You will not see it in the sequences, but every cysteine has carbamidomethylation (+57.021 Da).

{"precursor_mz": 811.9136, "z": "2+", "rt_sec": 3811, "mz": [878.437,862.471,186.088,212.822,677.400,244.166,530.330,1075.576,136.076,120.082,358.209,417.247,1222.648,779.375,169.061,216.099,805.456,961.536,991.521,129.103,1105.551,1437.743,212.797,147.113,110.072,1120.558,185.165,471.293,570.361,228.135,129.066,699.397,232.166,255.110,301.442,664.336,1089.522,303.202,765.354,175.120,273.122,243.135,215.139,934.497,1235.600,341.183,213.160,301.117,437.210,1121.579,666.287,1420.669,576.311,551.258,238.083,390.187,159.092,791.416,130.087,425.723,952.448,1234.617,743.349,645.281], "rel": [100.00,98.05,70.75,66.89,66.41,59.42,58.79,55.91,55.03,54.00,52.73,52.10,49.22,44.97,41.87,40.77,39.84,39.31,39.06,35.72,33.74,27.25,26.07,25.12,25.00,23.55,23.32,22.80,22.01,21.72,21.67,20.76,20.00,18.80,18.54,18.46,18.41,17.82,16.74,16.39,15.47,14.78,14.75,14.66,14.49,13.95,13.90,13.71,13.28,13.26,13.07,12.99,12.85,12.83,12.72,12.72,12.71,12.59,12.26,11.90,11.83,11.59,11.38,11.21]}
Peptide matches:
1) GQSQFNVYEVINPK - 0.75
2) GQSQFNVYEVLNPK - 0.20
Observed mass: 1621.813 Da
Peak labels, taking the likeliest candidate: imm. F = 120.082 | y1-H2O = 129.103 | y1-NH3 = 130.087 | imm. Y = 136.076 | y1 = 147.113 | b2-NH3 = 169.061 | int(VI-CO) = 185.165 | b2 = 186.088 | int(VI) = 213.160 | int(QS) = 216.099 | int(IN) = 228.135 | y2 = 244.166 | b3-H2O = 255.110 | b3 = 273.122 | y3-NH3 = 341.183 | y3 = 358.209 | y4 = 471.293 | y5 = 570.361 | y6 = 699.397 | b7-H2O = 743.349 | y7 = 862.471 | y8 = 961.536 | y9 = 1075.576 | y10 = 1222.648 | y12 = 1437.743

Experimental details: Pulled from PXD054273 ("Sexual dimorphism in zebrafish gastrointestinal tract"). The sample is from Danio rerio. Recorded for this sample: material: gastrointestinal tract. The proteins underwent trypsin digestion. The measurements used Q Exactive HF as the mass spectrometer and HCD for fragmentation.